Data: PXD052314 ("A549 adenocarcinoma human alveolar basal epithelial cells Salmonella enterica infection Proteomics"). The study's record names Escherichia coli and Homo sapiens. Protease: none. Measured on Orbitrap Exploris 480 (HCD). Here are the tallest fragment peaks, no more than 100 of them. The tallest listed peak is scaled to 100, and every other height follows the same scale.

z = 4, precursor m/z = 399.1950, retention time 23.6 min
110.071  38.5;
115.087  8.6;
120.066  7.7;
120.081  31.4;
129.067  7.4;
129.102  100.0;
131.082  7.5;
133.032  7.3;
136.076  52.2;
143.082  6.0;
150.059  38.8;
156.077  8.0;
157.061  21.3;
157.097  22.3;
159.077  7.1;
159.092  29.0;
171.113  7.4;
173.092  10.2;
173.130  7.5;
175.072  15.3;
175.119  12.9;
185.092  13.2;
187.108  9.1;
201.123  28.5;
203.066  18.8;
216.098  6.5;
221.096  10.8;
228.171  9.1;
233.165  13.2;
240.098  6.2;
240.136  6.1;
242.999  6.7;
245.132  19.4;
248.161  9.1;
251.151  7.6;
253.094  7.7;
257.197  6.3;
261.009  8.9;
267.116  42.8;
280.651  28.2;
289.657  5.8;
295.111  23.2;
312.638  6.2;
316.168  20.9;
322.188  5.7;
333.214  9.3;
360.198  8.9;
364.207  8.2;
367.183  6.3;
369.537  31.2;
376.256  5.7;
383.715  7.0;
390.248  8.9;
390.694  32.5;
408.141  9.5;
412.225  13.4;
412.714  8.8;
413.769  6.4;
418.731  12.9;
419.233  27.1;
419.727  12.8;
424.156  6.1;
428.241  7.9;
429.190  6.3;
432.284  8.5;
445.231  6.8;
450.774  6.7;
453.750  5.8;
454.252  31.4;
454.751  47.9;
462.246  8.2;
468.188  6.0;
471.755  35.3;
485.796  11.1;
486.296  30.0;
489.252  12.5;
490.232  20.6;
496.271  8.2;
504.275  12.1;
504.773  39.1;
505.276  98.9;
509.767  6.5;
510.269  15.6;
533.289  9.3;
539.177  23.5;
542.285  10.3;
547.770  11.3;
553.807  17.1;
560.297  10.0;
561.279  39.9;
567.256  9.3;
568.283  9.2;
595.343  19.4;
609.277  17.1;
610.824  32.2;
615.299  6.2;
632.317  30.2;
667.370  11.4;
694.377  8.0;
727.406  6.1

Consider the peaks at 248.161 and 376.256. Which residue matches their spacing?
The peaks are 128.095 apart, matching lysine (K) with residue mass 128.095.

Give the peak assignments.
- Imm-H, 110.071
- y1+, 120.066
- Imm-Y, 136.076
- y2+, 248.161
- a2+, 267.116
- b2+, 295.111
- y6++, 364.207
- y3+, 376.256
- y7-H2O++, 419.233
- y7-NH3++, 419.727
- b3+, 424.156
- y7++, 428.241
- y8++, 471.755
- b4+, 539.177
- y6+, 727.406

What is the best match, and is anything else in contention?
MYEDISQDHVKKT
ID confidence: 0.99

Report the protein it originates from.
Ubiquitin-like-conjugating enzyme ATG3 (ATG3, Q9NT62, Homo sapiens), residues 232 to 244.

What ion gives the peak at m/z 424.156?
The ion b3+ gives the peak at m/z 424.156; it corresponds to the first 3 residues (MYE), charge 1+.

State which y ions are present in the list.
y1, y2, y3, y6, y7 and y8.

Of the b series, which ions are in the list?
b2, b3 and b4.